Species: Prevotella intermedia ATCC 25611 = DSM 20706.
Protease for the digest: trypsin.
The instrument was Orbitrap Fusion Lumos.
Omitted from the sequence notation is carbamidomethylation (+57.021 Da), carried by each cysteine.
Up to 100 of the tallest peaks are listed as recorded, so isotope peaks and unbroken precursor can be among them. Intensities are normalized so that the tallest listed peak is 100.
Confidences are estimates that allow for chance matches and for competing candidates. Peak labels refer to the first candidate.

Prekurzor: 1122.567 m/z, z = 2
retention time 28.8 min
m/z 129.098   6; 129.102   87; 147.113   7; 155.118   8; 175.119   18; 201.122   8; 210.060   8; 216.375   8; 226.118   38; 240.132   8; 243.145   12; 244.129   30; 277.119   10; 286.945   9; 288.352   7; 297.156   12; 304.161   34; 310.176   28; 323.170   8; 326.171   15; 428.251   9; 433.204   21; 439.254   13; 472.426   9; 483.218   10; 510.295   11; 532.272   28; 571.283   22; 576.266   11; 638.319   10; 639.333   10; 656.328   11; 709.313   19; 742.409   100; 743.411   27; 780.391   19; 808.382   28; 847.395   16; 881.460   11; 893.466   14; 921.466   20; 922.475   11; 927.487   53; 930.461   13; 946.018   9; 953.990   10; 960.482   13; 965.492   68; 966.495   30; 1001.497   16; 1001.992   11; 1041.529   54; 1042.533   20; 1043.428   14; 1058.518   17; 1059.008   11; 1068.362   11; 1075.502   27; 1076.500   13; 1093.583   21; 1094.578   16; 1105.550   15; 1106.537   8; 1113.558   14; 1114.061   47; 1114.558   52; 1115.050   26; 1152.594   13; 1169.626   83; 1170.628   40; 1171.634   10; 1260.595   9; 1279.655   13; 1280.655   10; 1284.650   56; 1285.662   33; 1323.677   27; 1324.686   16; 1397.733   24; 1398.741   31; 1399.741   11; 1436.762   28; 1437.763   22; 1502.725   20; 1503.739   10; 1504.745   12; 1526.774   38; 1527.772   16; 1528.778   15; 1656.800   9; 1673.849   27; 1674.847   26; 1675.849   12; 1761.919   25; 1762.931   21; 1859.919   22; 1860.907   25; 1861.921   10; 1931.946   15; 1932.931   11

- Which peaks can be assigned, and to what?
  y_1 (175.12); b_2-NH3 (226.12); b_2 (243.15); int. DK (244.13); int. EF (277.12); b_3-NH3 (297.16); y_2 (304.16); y_3 (433.20); int. PIVE (439.25); y_4 (532.27); b_6 (571.28); y_6 (742.41); y_6 iso1 (743.41); b_8 (847.40); y_8 (927.49); y_16(2+) (930.46); b_9 (960.48); y_18(2+) (1001.50); y_18(2+) iso1 (1001.99); y_9 (1041.53); y_9 iso1 (1042.53); y_19(2+) (1058.52); b_10 (1075.50); b_10 iso1 (1076.50); precursor-H2O(2+) (1113.56); precursor-NH3(2+) (1114.06); precursor-NH3(2+) iso1 (1114.56); precursor-NH3(2+) iso2 (1115.05); y_10-NH3 (1152.59); y_10 (1169.63); y_10 iso1 (1170.63); y_10 iso2 (1171.63); y_11 (1284.65); y_11 iso1 (1285.66); y_12 (1397.73); y_12 iso1 (1398.74); y_12 iso2 (1399.74); b_14 (1502.73); b_14 iso1 (1503.74); b_14 iso2 (1504.75); y_13 (1526.77); y_13 iso1 (1527.77); y_13 iso2 (1528.78); y_14 (1673.85); y_14 iso1 (1674.85); y_14 iso2 (1675.85); y_16 (1859.92); y_16 iso1 (1860.91); y_16 iso2 (1861.92)

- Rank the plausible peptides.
  KNAAGEFELDKNGQPIVEER - high

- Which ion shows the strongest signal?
  The peak at m/z 742.409 belongs to y_6, i.e. the last 6 residues (PIVEER), charge 1+.

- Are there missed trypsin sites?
  2, after K1 and K11.

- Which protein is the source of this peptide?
  SusC/RagA family protein (CTM46_02920, A0A2D3LIW4), residues 883 to 902 (not unique: other genes encoding it, 6).

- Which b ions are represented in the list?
  b2, b6, b8, b9, b10 and b14.